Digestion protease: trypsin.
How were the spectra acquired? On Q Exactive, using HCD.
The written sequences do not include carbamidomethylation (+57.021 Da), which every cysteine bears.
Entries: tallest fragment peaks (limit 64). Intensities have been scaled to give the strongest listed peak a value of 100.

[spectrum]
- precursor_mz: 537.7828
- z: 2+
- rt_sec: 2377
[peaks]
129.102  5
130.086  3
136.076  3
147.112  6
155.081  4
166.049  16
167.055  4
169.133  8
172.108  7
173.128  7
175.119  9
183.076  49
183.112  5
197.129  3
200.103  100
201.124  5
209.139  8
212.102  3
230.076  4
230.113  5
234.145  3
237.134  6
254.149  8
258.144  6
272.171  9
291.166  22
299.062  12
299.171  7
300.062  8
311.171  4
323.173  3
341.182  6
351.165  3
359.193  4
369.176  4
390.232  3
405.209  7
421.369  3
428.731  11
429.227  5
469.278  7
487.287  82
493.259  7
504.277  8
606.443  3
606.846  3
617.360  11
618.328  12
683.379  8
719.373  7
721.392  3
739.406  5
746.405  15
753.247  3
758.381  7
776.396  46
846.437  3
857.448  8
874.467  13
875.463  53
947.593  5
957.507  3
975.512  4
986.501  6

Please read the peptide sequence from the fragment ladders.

Given a precursor m/z of 537.7828 and a charge of 2+, the neutral mass equals 1073.551 Da.

In the y series, reading runs from the C-terminus and begins at water plus a proton (19.018):
y1 147.112: +128.094 = K
y2 234.145: +87.033 = S
y3 291.166: +57.021 = G
y4 390.232: +99.066 = V
y5 487.287: +97.055 = P
y6 618.328: +131.041 = M
y7 719.373: +101.045 = T
y8 776.396: +57.023 = G
y9 875.463: +99.067 = V
Intact peptide (MH+) less the final y ion: 199.10 = possibly A + Q (order not shown)

b ladder from the N-terminus, baseline proton = 1.007:
b2 200.103: +199.096 = possibly A + Q (order not shown)
b3 299.171: +99.068 = V

From these steps alone: [199.096 Da]VGTMPVGSK.

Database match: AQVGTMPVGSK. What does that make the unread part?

199.096 Da is AQ, whose residues add up to 199.096.
Total: 1073.554 Da calculated, 1073.551 Da from the precursor.

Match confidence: 0.99
Annotated peaks: y1-H2O = 129.102; y1-NH3 = 130.086; y1 = 147.112; internal PV-CO = 169.133; a2 = 172.108; b2-NH3 = 183.076; internal PV = 197.129; b2 = 200.103; y2 = 234.145; internal PVG = 254.149; internal VGT = 258.144; y3 = 291.166; b3 = 299.171; internal PVGS = 341.182; y4 = 390.232; y9-H2O^2 = 429.227; y5-H2O = 469.278; y5 = 487.287; y10-H2O^2 = 493.259; y6 = 618.328; y7 = 719.373; y8-H2O = 758.381; y8 = 776.396; y9-H2O = 857.448; y9 = 875.463; y10-NH3 = 986.501